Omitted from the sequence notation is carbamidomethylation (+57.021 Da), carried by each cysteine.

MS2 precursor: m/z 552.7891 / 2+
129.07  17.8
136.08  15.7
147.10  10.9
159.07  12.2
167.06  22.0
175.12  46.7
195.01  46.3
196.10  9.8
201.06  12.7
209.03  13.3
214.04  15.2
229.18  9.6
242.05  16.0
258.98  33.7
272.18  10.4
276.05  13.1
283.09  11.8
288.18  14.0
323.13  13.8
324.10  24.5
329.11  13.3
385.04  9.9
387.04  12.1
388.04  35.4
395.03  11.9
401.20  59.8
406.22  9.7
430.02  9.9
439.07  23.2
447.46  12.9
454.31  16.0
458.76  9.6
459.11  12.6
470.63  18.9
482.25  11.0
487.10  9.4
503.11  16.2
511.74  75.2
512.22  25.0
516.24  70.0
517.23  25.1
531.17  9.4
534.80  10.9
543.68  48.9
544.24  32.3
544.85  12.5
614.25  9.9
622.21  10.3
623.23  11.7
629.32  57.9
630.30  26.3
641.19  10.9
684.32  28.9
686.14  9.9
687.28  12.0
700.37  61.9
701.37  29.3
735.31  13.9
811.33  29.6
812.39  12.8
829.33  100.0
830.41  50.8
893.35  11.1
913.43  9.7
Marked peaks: 175.12 = y1; 288.18 = y2; 401.20 = y3; 516.24 = y4; 629.32 = y5; 700.37 = y6; 829.33 = y7; 276.05 = b2; 387.04 = b3-H2O; 388.04 = b3-NH3; 459.11 = b4-NH3; 686.14 = b6-H2O; 258.98 = b2-NH3 or y4^2; 543.68 = precursor-H2O^2; 517.23 = y4 13C; 630.30 = y5 13C; 701.37 = y6 13C; 830.41 = y7 13C
Possible sequences:
* QM(ox)EALDLLR (0.99)
Molecular formula: C46H81N13O16S
Calculated mass: 1103.5645 Da
Backbone bonds with an ion: 7 of 8
Organism: Trichodesmium erythraeum
Residues the ladder does not order: Q1-M2

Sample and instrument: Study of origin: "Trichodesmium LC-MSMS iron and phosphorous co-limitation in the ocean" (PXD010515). Material from Trichodesmium erythraeum IMS101 was analysed. Proteolysis was carried out with trypsin. Note that the instrument was Orbitrap Fusion. Fragment m/z values are accurate only to about 0.5.